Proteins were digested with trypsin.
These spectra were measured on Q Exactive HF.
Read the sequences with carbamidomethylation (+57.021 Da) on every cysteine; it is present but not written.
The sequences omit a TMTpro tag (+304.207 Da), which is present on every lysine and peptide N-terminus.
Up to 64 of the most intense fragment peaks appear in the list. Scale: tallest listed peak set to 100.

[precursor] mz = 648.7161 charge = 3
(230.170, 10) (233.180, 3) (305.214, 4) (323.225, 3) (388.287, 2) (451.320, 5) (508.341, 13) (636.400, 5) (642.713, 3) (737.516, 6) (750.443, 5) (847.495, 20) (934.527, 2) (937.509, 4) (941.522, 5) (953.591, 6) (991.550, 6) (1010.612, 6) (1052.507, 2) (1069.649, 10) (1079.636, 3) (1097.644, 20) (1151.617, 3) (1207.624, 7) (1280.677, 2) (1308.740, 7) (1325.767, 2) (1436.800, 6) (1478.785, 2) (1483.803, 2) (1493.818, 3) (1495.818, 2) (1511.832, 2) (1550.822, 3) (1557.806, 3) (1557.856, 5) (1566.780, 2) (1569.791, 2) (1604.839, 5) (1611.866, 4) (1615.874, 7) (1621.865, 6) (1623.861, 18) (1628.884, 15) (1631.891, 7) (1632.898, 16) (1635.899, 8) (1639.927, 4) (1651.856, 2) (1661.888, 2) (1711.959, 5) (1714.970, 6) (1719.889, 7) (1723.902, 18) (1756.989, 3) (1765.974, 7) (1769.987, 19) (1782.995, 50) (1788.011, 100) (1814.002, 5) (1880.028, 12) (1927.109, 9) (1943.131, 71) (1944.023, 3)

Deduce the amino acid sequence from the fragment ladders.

The 3+ precursor at m/z 648.7161 corresponds to a neutral mass of 1943.126 Da.

y series, C-terminal end first, starting from the mass of water plus a proton (19.018):
y1 451.320: +432.302 = K(+304.21)
y2 508.341: +57.021 = G
y3 636.400: +128.059 = Q
y4 750.443: +114.043 = N
y5 847.495: +97.052 = P
y6 934.527: +87.032 = S
y7 991.550: +57.023 = G
y9 1207.624: +216.074 = perhaps D + T, or E + S (order unknown)
Taking the last y ion from MH+ leaves 736.51 = K(+304.21) with the terminal +304.21

Reading the b ions from the N-terminus, with a proton (1.007) as the start:
b1 737.516: +736.509 = K(+304.21) with the terminal +304.21
b3 953.591: +216.075 = perhaps D + T, or E + S (order unknown)
b4 1010.612: +57.021 = G
b5 1097.644: +87.032 = S
b7 1308.740: +211.096 = perhaps N + P (order unknown)
b8 1436.800: +128.060 = Q
b9 1493.818: +57.018 = G
Last b ion to MH+ minus water: 432.31 = K(+304.21)

These steps get as far as K[216.075]GSPNQGK, leaving the gaps open.

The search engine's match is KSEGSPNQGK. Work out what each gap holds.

SE accounts for the 216.075 gap (calc. 216.075).
Total: 1943.126 Da calculated, 1943.126 Da from the precursor.

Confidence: almost certain, 99%
Peak identities:
y1 451.320
y2 508.341
y3 636.400
y4 750.443
y5 847.495
y6 934.527
y7 991.550
y9 1207.624
b1 737.516
b3 953.591
b4 1010.612
b5 1097.644
b7 1308.740
b8 1436.800
b9 1493.818
b5-H2O 1079.636
a5 1069.649
parent-H2O+++ 642.713
cleaved tag 305.214